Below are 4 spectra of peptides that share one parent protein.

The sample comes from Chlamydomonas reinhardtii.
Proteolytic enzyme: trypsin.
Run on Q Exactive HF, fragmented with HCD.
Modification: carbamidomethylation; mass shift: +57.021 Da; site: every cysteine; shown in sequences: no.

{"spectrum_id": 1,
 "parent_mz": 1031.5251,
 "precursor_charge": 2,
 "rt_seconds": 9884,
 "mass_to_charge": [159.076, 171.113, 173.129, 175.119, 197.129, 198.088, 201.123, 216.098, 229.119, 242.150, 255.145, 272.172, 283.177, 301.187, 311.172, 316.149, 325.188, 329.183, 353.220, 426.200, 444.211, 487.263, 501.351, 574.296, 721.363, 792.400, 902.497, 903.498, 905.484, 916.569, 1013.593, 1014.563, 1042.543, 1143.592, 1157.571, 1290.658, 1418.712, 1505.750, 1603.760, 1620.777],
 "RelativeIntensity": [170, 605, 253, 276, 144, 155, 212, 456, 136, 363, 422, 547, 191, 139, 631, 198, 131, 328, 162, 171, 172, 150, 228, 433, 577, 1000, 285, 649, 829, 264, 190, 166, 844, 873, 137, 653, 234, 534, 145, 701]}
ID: IGASIDSQFTHLAFSNTPR (0.99)
Annotation: 159.076 [internal AS], 171.113 [b2], 173.129 [internal SI-CO], 175.119 [y1], 198.088 [internal SQ-H2O], 201.123 [internal SI], 216.098 [internal SQ], 229.119 [internal ID], 242.150 [b3], 255.145 [y2-NH3], 272.172 [y2], 301.187 [a4], 311.172 [b4-H2O], 316.149 [internal SID], 329.183 [b4], 444.211 [internal IDSQ], 487.263 [y4], 574.296 [y5], 721.363 [y6], 792.400 [y7], 905.484 [y8], 1042.543 [y9], 1143.592 [y10], 1290.658 [y11], 1418.712 [y12], 1505.750 [y13], 1603.760 [y14-NH3], 1620.777 [y14]

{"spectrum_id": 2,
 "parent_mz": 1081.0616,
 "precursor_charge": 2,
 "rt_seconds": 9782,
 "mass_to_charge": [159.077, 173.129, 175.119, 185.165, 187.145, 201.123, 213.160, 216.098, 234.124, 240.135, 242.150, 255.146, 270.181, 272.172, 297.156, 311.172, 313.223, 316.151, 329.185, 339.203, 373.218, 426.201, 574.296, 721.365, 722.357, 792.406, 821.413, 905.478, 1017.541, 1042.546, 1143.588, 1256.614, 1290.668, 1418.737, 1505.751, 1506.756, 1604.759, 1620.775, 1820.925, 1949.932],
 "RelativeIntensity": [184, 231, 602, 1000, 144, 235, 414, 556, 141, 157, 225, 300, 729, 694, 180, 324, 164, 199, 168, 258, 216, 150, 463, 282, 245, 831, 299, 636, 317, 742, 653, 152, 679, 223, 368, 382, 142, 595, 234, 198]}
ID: VIGASIDSQFTHLAFSNTPR (0.99)
Annotation: 159.077 [internal AS], 173.129 [internal SI-CO], 175.119 [y1], 185.165 [a2], 201.123 [internal SI], 213.160 [b2], 216.098 [internal SQ], 242.150 [internal IGA], 255.146 [y2-NH3], 270.181 [b3], 272.172 [y2], 316.151 [internal SID], 329.185 [internal IGAS], 373.218 [y3], 574.296 [y5], 721.365 [y6], 792.406 [y7], 905.478 [y8], 1042.546 [y9], 1143.588 [y10], 1256.614 [b12], 1290.668 [y11], 1418.737 [y12], 1505.751 [y13], 1506.756 [y13 isotope], 1620.775 [y14]

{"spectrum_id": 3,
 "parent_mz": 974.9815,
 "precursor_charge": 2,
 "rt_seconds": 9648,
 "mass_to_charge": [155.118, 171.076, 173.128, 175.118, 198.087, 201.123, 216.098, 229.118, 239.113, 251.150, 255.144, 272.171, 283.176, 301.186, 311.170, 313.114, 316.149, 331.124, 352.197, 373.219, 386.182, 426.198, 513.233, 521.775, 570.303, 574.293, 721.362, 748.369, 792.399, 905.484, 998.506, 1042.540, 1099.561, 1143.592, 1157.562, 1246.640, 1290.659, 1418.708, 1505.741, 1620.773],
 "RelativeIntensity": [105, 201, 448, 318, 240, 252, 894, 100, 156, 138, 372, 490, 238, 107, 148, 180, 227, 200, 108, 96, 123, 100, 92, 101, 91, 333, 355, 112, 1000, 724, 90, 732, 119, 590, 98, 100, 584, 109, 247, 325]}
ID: GASIDSQFTHLAFSNTPR (0.99)
Annotation: 173.128 [internal SI-CO], 175.118 [y1], 198.087 [b3-H2O], 201.123 [internal SI], 216.098 [b3], 229.118 [internal ID], 239.113 [internal TH], 251.150 [internal HL], 255.144 [y2-NH3], 272.171 [y2], 311.170 [b4-H2O], 313.114 [internal DSQ-H2O], 316.149 [internal SID], 331.124 [internal DSQ], 352.197 [internal THL], 373.219 [y3], 386.182 [internal FTH], 426.198 [b5-H2O], 513.233 [b6-H2O], 521.775 [y9^2+], 574.293 [y5], 721.362 [y6], 792.399 [y7], 905.484 [y8], 1042.540 [y9], 1143.592 [y10], 1157.562 [b11], 1290.659 [y11], 1418.708 [y12], 1505.741 [y13], 1620.773 [y14]

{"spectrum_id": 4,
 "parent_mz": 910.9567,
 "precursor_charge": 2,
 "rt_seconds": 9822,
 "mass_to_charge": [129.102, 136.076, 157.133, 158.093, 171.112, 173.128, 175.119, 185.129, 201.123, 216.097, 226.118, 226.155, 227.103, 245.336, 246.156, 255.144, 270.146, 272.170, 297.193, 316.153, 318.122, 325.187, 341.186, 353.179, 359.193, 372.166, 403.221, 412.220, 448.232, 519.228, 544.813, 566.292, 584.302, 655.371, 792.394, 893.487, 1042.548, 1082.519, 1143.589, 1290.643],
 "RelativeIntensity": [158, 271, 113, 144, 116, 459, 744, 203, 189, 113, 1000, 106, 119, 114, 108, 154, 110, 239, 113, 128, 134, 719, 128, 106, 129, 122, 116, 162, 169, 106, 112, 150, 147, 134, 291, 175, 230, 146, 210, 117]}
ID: SIDSQFTHLAFSNTPR (0.99)
Annotation: 158.093 [y1-NH3], 173.128 [a2], 175.119 [y1], 201.123 [b2], 255.144 [y2-NH3], 272.170 [y2], 316.153 [b3], 792.394 [y7], 1042.548 [y9], 1082.519 [b10-H2O], 1143.589 [y10], 1290.643 [y11]

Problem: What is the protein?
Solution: Peroxiredoxin (CHLRE_02g114600v5, A8I2V3).

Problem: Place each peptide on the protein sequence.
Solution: VIGASIDSQFTHLAFSNTPR (69-88), IGASIDSQFTHLAFSNTPR (70-88), GASIDSQFTHLAFSNTPR (71-88), SIDSQFTHLAFSNTPR (73-88).

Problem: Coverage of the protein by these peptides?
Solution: They cover 10% of the protein, 20 of its 198 residues.